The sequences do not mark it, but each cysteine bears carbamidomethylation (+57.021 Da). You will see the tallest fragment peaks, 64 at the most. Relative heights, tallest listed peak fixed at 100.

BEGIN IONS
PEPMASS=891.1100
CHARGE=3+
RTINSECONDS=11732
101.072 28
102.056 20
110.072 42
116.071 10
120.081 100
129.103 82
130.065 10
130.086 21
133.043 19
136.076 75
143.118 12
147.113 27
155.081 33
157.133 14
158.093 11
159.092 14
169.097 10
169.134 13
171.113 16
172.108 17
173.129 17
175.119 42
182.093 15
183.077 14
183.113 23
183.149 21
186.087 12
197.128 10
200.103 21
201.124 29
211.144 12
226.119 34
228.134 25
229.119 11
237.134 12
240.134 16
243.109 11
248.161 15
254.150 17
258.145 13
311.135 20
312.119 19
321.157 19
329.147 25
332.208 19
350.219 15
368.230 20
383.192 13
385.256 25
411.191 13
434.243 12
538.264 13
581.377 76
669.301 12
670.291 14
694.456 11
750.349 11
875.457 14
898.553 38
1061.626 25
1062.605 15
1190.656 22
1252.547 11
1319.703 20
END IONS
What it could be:
1. QAEVQMYVCNKEEYGFLPVPLR selected as M+1	90%
Theoretical neutral mass: 2669.2982 Da; Source protein: Procollagen galactosyltransferase 1 (COLGALT1, Q8NBJ5); Observed mass: 2670.308 Da (M+1 peak); Residues whose order the peaks leave open: Q1-A2, V4-K11, G15-F16, P18-V19, P20-L21
Identified fragments: a1 at 101.072; imm E at 102.056; imm F at 120.081; imm C(cam) at 133.043; imm Y at 136.076; y1-NH3 at 158.093; internal PV-CO at 169.134; a2 at 172.108; y1 at 175.119; b2-H2O at 182.093; b2-NH3 at 183.077; internal LP-CO at 183.149; internal PV at 197.128; b2 at 200.103; internal EV-CO at 201.124; internal LP at 211.144; internal VQ at 228.134; internal EV at 229.119; internal KE-H2O at 240.134; internal KE at 258.145; b3-H2O at 311.135; b3-NH3 at 312.119; b3 at 329.147; y3-NH3 at 368.230; y3 at 385.256; b4-NH3 at 411.191; b5-H2O at 538.264; y5 at 581.377; b6-H2O at 669.301; b6-NH3 at 670.291; y6 at 694.456; y8 at 898.553; y9 at 1061.626; y10 at 1190.656; y11 at 1319.703

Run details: Organism: Homo sapiens. Sample conditions: material: peripheral blood mononuclear cells; treatment: inflammatory stimulation; extract: cytoplasmic protein fraction; method: Q Exactive, shotgun LC-MS/MS. Cleaved with trypsin. Fragmentation | HCD.